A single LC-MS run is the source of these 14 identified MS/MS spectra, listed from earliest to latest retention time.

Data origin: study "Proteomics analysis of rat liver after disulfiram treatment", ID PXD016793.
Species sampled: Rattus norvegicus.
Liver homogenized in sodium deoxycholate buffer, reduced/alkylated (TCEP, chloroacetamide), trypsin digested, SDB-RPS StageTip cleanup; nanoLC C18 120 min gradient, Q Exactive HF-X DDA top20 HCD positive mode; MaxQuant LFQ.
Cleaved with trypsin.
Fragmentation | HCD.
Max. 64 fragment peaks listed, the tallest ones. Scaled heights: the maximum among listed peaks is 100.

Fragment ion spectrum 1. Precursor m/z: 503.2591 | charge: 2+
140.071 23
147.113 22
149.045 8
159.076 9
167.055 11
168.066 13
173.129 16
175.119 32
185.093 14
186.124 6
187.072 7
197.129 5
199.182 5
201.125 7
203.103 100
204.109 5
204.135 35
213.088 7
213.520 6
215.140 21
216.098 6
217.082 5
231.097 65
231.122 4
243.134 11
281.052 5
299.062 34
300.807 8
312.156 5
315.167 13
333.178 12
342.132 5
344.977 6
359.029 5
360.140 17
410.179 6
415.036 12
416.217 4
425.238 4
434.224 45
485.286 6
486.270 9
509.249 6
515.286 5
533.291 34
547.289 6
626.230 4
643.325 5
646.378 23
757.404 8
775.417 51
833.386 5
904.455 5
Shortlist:
  TEEIVTEGK | 0.99
Elemental formula: C42H72N10O18
Calculated monoisotopic mass: 1004.5026 Da
Neutral mass: 1004.504 Da
Peak identities:
203.103: a2
231.097: b2
775.417: y7
434.224: y4
204.135: y2
533.291: y5
646.378: y6
147.113: y1
215.140: int(EI-CO)
360.140: b3
173.129: int(VT-CO)
315.167: y3-H2O
333.178: y3
243.134: int(EI)
159.076: int(EG-CO)
757.404: y7-H2O
201.125: int(VT)
187.072: int(EG)
213.088: b2-H2O
186.124: y2-H2O
904.455: y8
342.132: b3-H2O
515.286: y5-H2O
416.217: y4-H2O

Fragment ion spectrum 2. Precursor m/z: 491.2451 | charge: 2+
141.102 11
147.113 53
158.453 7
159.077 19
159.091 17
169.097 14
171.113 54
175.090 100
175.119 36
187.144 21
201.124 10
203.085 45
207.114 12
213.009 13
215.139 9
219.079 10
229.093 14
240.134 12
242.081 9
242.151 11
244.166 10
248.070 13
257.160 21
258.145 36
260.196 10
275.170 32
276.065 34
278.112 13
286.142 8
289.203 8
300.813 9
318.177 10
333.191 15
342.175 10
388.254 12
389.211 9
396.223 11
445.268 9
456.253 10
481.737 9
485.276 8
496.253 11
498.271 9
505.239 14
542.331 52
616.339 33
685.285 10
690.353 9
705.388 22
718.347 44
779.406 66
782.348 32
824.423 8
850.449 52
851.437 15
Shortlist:
  MAYNNIQK | 0.99
Elemental formula: C42H68N12O13S
Calculated monoisotopic mass: 980.4750 Da
Neutral mass: 980.476 Da
Peak identities:
175.090: a2
779.406: y6
147.113: y1
850.449: y7
203.085: b2
258.145: y2-NH3
616.339: y5
275.170: y2
257.160: y2-H2O
505.239: int(YNNI)
388.254: y3
342.175: int(NNI)
485.276: y4-NH3

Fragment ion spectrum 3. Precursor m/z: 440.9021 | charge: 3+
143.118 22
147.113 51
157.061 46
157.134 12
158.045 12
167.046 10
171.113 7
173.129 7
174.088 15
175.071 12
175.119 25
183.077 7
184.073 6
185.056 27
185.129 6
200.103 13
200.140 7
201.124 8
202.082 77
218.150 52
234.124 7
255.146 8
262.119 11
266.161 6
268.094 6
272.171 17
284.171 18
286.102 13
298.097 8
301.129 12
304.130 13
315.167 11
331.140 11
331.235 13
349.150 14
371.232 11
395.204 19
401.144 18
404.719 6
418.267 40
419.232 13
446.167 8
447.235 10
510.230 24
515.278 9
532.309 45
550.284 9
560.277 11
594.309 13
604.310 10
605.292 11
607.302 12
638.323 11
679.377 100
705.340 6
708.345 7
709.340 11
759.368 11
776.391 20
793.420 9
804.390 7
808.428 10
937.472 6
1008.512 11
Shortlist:
  IAQAEGLKDGYR | 0.90
Elemental formula: C57H93N17O19
Calculated monoisotopic mass: 1319.6834 Da
Neutral mass: 1319.684 Da
Peak identities:
175.119: y1
510.230: y4
395.204: y3
157.134: a2
638.323: y5
560.277: y10-NH3²⁺
1008.512: y9
604.310: y11²⁺
808.428: y7
937.472: y8
185.129: b2
404.719: y7²⁺
Likely co-fragmented peptide: SNFNSLAK, charge 2, m/z 440.73; its peaks: y1 147.113, b2 202.082, y2 218.150, y3 331.235, b3 349.150, y4 418.267, y5 532.309, y6 679.377, y7 793.420

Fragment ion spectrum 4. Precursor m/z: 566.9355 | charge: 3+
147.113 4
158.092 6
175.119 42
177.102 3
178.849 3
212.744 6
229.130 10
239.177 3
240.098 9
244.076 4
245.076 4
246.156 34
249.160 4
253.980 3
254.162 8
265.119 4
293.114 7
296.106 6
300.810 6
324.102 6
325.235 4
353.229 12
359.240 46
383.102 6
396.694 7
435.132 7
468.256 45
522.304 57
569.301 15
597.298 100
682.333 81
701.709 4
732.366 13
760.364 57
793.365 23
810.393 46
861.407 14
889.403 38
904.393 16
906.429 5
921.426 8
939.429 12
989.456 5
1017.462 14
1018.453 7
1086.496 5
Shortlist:
  RPVDEYEQC[Carbamidomethyl]YLAR | 0.99
Elemental formula: C73H111N21O24S
Calculated monoisotopic mass: 1697.7832 Da
Neutral mass: 1697.785 Da
Peak identities:
597.298: b5
682.333: y5
522.304: y4
760.364: b6
810.393: y6
359.240: y3
468.256: b4
175.119: y1
889.403: b7
246.156: y2
793.365: y6-NH3
569.301: a5
861.407: a7
1017.462: b8
732.366: a6
939.429: y7
353.229: b3
229.130: y2-NH3
921.426: y7-H2O
254.162: b2
293.114: int(EY)
296.106: int(C[Carbamidomethyl]Y-CO)
324.102: int(C[Carbamidomethyl]Y)
158.092: y1-NH3
325.235: a3
265.119: int(EY-CO)
245.076: int(DE)

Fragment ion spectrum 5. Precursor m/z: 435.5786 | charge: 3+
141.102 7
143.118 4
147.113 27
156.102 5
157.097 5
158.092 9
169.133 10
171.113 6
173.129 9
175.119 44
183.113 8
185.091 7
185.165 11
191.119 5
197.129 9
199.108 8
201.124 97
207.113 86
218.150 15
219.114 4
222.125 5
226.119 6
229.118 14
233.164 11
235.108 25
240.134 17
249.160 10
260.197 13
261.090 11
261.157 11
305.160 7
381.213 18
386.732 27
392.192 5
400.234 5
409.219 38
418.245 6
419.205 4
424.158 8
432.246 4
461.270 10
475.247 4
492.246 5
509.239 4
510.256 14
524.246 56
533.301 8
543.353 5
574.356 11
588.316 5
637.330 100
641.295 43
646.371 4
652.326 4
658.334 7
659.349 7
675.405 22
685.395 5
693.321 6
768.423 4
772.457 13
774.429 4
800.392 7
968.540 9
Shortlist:
  [Gln->pyro-Glu]-QKPSLEEHIIK | 0.90
Elemental formula: C59H97N15O18
Calculated monoisotopic mass: 1303.7136 Da
Neutral mass: 1303.714 Da
Peak identities:
147.113: y1
240.134: b2
260.197: y2
968.540: y8
533.301: y9²⁺
222.125: b2-H2O
768.423: y6
Likely co-fragmented peptide: VPTISINK, charge 2, m/z 436.27; its peaks: b2 197.129, y2 261.157, y4 461.270, y5 574.356, y6 675.405, y7 772.457

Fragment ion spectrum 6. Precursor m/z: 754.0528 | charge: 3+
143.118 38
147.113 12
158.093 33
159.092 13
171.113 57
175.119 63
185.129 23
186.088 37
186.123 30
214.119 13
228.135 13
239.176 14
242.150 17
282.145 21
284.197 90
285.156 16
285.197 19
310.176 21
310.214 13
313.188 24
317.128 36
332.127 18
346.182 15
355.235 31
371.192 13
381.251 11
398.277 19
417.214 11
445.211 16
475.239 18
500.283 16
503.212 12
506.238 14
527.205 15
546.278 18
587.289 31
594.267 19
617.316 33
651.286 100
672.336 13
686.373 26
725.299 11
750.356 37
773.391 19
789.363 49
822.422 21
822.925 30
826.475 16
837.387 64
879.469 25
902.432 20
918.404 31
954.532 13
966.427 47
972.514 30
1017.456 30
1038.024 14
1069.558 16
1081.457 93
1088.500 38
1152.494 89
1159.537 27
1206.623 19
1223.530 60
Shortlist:
  NAMWLSTIHHDQPTKPLDR | 0.90
Elemental formula: C99H154N30O29S
Calculated monoisotopic mass: 2259.1219 Da
Neutral mass: 2259.137 Da
Peak identities:
175.119: y1
186.088: b2
317.128: b3
158.093: a2
587.289: b10-H2O²⁺
822.925: y14²⁺
972.514: y16²⁺
879.469: y15²⁺
1206.623: y10
826.475: y7
500.283: y4
1069.558: y9
1038.024: y17²⁺
954.532: y8
672.336: y11²⁺
159.092: imm W
503.212: b4
Likely co-fragmented peptide: GILAADESVGTM[Oxidation]GNR, charge 2, m/z 753.87; its peaks: b2 171.113, b3 284.197, y3 346.182, b4 355.235, y5 594.267, y6 651.286, y7 750.356, y8 837.387, y9 966.427, y10 1081.457, y11 1152.494, y12 1223.530

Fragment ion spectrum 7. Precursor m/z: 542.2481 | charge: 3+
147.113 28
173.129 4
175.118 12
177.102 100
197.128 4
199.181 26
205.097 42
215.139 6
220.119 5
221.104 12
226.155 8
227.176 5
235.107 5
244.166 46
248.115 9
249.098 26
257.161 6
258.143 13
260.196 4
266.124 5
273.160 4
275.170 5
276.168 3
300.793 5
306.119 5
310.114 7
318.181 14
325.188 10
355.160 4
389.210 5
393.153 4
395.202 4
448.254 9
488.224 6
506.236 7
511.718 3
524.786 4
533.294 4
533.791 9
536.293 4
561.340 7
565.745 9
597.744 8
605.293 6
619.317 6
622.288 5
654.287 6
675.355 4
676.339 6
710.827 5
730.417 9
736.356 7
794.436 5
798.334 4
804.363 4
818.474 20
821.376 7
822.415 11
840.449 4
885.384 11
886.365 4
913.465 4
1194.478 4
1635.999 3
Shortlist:
  GFLIGDHSDM[Oxidation]FNQK | 0.90
Elemental formula: C71H105N19O23S
Calculated monoisotopic mass: 1623.7351 Da
Neutral mass: 1623.722 Da
Peak identities:
177.102: a2
205.097: b2
147.113: y1
318.181: b3
258.143: y2-NH3
885.384: y7
565.745: y10-CH4SO²⁺
597.744: y10²⁺
821.376: y7-CH4SO
310.114: int(GDH)
619.317: y5-CH4SO
654.287: y11²⁺
257.161: y2-H2O
275.170: y2
710.827: y12²⁺
622.288: y11-CH4SO²⁺
389.210: y3
1194.478: y10
798.334: y6
511.718: y8²⁺

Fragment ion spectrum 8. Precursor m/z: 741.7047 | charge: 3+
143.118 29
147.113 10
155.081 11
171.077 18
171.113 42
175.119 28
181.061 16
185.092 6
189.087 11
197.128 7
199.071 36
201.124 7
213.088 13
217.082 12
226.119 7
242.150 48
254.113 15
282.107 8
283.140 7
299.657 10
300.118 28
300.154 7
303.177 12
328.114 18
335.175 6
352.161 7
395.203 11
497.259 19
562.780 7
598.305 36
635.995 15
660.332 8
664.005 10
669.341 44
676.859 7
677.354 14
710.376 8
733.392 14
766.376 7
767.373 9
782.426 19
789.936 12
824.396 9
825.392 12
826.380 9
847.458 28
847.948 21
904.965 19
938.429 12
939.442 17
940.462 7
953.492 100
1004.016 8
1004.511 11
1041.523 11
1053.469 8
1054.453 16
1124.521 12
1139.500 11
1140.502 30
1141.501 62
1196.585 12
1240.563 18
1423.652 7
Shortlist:
  ESTPDDLLRPSTELATGHQR | 0.99
Elemental formula: C92H151N29O35
Calculated monoisotopic mass: 2222.0927 Da
Neutral mass: 2222.092 Da
Peak identities:
953.492: y17²⁺
669.341: y6
598.305: y5
199.071: b2-H2O
300.118: b3-H2O
175.119: y1
847.458: y15²⁺
904.965: y16²⁺
497.259: y4
782.426: y7
328.114: int(PDD)
635.995: y17³⁺
733.392: y13²⁺
213.088: int(PD)
789.936: y14²⁺
303.177: y2
217.082: b2
189.087: a2
1004.511: y18²⁺ M+1
299.657: y5²⁺
1004.016: y18²⁺
562.780: b10²⁺
1423.652: b13-H2O
676.859: y12²⁺
335.175: y6²⁺
185.092: int(PS)

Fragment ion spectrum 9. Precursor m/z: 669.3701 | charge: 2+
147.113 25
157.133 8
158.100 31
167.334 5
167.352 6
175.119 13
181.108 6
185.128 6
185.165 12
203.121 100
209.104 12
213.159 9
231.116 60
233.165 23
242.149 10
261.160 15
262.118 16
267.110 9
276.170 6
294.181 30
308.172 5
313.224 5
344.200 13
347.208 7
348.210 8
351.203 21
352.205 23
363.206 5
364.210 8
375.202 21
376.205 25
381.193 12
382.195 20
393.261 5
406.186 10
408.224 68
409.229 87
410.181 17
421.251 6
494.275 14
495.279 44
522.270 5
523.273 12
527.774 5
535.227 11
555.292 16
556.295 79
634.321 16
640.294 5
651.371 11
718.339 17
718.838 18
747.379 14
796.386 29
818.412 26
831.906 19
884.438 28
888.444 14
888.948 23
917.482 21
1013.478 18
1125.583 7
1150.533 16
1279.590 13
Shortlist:
  LVAHVSWELQR | 0.90
Elemental formula: C61H96N18O16
Calculated monoisotopic mass: 1336.7252 Da
Neutral mass: 1336.726 Da
Peak identities:
818.412: y6
917.482: y7
175.119: y1
185.165: a2
213.159: b2
1125.583: y9
421.251: b4
393.261: a4
527.774: y8²⁺
Likely co-fragmented peptide: MVLAGVGVEHEHLVEC[Carbamidomethyl]AR, charge 3, m/z 669.34; its peaks: b2 231.116, b3 344.200, y3 406.186, y4 535.227, y6 747.379, y7 884.438, y8 1013.478, y9 1150.533, y10 1279.590

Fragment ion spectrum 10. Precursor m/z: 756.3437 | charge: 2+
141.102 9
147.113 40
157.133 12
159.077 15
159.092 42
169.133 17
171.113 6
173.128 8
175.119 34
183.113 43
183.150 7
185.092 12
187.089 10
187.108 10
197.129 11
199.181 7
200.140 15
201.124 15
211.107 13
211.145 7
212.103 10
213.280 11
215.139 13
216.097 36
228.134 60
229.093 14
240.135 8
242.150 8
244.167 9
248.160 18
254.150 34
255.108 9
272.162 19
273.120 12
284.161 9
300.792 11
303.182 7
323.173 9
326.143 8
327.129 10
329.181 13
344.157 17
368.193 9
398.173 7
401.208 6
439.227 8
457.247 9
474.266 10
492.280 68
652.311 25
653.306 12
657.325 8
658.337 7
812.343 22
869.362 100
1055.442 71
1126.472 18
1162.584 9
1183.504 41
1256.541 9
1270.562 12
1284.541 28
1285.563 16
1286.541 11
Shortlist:
  LNTGAWGC[Carbamidomethyl]C[Carbamidomethyl]PFTK | 0.99
Elemental formula: C66H98N18O19S2
Calculated monoisotopic mass: 1510.6697 Da
Neutral mass: 1510.673 Da
Peak identities:
869.362: y7
1055.442: y8
492.280: y4
228.134: b2
159.092: imm W
1183.504: y10
147.113: y1
216.097: int(NT)
1284.541: y11
652.311: y5
812.343: y6
248.160: y2
1126.472: y9
344.157: int(NTGA)
200.140: a2
159.077: int(TG)
329.181: b3
211.107: b2-NH3
273.120: int(NTG)
474.266: y4-H2O
368.193: b4-H2O
255.108: int(NTG-H2O)
439.227: b5-H2O

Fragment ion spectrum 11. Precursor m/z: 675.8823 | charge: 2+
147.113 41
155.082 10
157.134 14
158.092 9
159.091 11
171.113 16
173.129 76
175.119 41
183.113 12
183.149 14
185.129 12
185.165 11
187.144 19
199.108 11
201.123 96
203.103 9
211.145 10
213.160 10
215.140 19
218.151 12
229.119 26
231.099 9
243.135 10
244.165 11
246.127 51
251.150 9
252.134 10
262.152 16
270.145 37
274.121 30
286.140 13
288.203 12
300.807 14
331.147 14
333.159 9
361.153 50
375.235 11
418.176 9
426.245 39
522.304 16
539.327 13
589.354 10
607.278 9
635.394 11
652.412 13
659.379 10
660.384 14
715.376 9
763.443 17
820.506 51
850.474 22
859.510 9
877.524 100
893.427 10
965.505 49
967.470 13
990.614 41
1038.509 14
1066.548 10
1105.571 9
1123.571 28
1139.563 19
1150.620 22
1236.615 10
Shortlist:
  SLC[Carbamidomethyl]LGPALIHAAK | 0.99
Elemental formula: C60H103N17O16S
Calculated monoisotopic mass: 1349.7489 Da
Neutral mass: 1349.750 Da
Peak identities:
877.524: y9
201.123: b2
173.129: a2
246.127: int(LC[Carbamidomethyl]-CO)
820.506: y8
361.153: b3
147.113: y1
990.614: y10
426.245: y4
274.121: int(LC[Carbamidomethyl])
1150.620: y11
171.113: int(LG)
522.304: y5-NH3
157.134: int(AL-CO)
652.412: y6
539.327: y5
185.129: int(AL)
218.151: y2
183.113: b2-H2O
635.394: y6-NH3
155.082: int(GP)
251.150: int(IH)
333.159: a3

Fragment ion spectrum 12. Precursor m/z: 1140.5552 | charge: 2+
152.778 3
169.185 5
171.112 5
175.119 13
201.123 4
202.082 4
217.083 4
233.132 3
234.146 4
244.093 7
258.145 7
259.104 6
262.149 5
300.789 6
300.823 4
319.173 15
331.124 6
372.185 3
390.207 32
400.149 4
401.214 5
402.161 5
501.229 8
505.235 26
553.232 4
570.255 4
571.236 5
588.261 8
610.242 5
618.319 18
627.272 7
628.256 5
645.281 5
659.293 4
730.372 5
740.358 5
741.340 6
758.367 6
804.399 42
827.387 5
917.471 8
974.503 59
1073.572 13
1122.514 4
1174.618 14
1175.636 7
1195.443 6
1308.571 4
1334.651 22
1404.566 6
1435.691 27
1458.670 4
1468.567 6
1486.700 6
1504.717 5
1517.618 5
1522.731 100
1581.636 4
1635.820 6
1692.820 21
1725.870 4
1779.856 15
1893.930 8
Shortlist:
  VASENSGISTC[Carbamidomethyl]TVGLWIDAGSR | 0.99
Elemental formula: C95H154N28O35S
Calculated monoisotopic mass: 2279.0852 Da
Neutral mass: 2279.096 Da
Peak identities:
1522.731: y14
974.503: y9
804.399: y7
390.207: y4
1435.691: y13
505.235: y5
1334.651: y12
1692.820: y16
618.319: y6
1779.856: y17
319.173: y3
1174.618: y11
175.119: y1
1073.572: y10
501.229: b5
588.261: b6
627.272: b7-H2O
244.093: int(EN)
258.145: b3
1635.820: y15
758.367: b8
741.340: b8-NH3
259.104: int(NSG)
331.124: int(SEN)
730.372: a8
1504.717: y14-H2O
827.387: b9-H2O
740.358: b8-H2O
645.281: b7
628.256: b7-NH3
171.112: b2
262.149: y2
571.236: b6-NH3
402.161: int(ASEN)
201.123: int(IS)
570.255: b6-H2O
202.082: int(NS)
217.083: int(SE)
372.185: int(NSGI)

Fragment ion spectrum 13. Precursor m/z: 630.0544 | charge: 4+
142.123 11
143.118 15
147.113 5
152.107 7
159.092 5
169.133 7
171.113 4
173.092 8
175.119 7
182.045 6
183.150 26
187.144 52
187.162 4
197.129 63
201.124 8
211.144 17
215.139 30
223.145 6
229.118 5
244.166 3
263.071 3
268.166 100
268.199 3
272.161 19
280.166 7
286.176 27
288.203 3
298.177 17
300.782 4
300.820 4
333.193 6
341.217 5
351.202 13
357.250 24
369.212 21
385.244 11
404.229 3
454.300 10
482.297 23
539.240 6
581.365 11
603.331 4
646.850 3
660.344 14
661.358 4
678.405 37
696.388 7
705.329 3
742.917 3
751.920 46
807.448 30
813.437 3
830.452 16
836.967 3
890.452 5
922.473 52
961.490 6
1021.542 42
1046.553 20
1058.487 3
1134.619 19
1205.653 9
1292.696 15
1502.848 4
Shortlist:
  HQHVFDETTLNSFMGLGQAAWK | 0.90
Elemental formula: C113H165N31O33S
Calculated monoisotopic mass: 2516.1907 Da
Neutral mass: 2516.188 Da
Peak identities:
830.452: y8
660.344: y6
333.193: y2
539.240: b9-H2O²⁺
961.490: y9
147.113: y1
159.092: imm W
603.331: y5
404.229: y3
705.329: b12²⁺
813.437: y8-NH3

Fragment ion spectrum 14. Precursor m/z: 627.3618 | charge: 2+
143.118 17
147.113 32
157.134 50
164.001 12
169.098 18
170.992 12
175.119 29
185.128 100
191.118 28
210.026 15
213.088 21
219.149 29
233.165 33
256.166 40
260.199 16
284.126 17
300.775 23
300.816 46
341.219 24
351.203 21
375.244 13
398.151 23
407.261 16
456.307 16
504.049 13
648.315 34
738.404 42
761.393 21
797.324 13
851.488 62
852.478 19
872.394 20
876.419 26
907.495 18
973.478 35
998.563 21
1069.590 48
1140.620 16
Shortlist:
  LAAFLETTFLK | 0.99
Elemental formula: C61H96N12O16
Calculated monoisotopic mass: 1252.7067 Da
Neutral mass: 1252.709 Da
Peak identities:
185.128: b2
851.488: y7
157.134: a2
1069.590: y9
738.404: y6
256.166: b3
147.113: y1
998.563: y8
260.199: y2
407.261: y3
1140.620: y10